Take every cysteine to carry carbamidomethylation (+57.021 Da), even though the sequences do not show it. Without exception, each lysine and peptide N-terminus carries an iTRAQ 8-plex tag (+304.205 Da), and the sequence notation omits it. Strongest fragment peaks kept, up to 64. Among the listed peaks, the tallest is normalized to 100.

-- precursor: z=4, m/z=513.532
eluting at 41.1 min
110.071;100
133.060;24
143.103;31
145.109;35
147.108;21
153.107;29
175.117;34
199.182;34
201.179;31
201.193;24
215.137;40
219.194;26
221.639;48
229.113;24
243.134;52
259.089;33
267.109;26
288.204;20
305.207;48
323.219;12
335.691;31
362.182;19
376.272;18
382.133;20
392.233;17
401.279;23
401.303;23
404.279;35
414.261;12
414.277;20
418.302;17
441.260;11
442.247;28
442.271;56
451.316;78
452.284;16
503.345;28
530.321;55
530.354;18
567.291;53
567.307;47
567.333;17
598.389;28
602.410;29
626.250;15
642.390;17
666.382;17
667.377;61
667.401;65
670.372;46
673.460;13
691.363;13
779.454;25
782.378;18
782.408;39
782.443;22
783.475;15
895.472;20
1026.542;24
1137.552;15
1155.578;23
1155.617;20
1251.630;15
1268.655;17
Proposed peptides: {"HVEIIEMIDHELIR": 0.99}
Modifications: only the fixed ones | Chemical formula: C84[13C]7H151N24[15N]O26S | Explained intensity: 40% | Neutral mass: 2050.099 Da | Order not fixed by the main ion series: V2-E3, M7-I8
Marked peaks: 110.07 (immonium H), 175.12 (y1), 221.64 (b1²⁺), 288.20 (y2), 305.21 (whole tag), 335.69 (b3²⁺), 382.13 (internal DHE), 392.23 (b4²⁺), 401.28 (y3), 414.28 (a1), 442.27 (b1), 530.32 (y4), 642.39 (a3), 667.38 (y5), 670.37 (b3), 691.36 (y11²⁺), 782.41 (y6), 783.48 (b4), 1026.54 (y8), 1137.55 (y9-H2O), 1155.58 (y9), 1251.63 (y10-NH3), 1268.66 (y10)

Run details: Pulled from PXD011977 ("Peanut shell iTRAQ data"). The origin of the sample is Arachis hypogaea. Sample details: run type: fraction series; material: shell; extract: high-pH reversed-phase peptide fraction; itraq channels: mixed treatment conditions. Digestion of the proteins employed trypsin. The instrument was TripleTOF 5600.